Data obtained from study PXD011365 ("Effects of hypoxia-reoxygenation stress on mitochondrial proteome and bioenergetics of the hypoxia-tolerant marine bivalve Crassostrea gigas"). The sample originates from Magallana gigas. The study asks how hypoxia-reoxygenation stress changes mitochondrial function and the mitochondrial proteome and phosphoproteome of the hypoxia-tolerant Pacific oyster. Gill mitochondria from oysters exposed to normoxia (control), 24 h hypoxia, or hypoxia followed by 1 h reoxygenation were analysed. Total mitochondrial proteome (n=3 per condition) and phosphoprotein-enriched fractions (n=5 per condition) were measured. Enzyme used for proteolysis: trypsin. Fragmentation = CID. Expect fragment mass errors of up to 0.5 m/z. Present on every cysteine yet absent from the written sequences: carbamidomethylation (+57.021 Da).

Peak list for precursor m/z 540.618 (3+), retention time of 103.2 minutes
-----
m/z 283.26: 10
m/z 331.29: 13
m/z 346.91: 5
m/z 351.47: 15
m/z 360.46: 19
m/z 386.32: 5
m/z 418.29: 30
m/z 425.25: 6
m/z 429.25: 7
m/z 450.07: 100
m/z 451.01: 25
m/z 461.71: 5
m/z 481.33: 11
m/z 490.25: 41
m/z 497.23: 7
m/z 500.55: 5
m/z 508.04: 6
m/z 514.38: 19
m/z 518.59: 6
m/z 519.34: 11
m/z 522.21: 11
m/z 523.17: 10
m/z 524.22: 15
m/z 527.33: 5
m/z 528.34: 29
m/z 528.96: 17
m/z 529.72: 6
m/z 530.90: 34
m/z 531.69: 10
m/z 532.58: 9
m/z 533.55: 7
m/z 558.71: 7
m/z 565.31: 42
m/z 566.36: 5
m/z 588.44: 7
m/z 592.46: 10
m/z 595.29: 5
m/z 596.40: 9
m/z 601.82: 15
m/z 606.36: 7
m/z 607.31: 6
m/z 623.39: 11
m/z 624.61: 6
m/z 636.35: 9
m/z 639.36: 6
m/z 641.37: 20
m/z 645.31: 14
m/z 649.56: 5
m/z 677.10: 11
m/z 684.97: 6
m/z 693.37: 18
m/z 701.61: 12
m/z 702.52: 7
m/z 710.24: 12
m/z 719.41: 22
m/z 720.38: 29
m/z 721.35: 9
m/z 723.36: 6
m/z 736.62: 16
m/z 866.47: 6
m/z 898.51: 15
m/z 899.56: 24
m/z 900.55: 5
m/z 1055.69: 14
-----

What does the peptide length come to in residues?
The peptide is 16 residues long.

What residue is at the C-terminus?
R (arginine).

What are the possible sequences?
1. TVDLIVGNDGAFSGVR | 99%

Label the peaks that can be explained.
331.29 [y3] | 418.29 [y4] | 565.31 [y5] | 283.26 [y5++] | 636.35 [y6] | 693.37 [y7] | 461.71 [y9++] | 490.25 [y10++] | 596.40 [y12++] | 710.24 [y14++] | 429.25 [b4] | 641.37 [b6] | 1055.69 [b11] | 528.34 [b11++] | 601.82 [b12++] | 645.31 [b13++] | 723.36 [b15++] | 481.33 [y10-H2O++] | 530.90 [y11-H2O++] | 623.39 [b6-H2O] | 519.34 [b11-H2O++] | 514.38 [a5] | 566.36 [y5 iso1]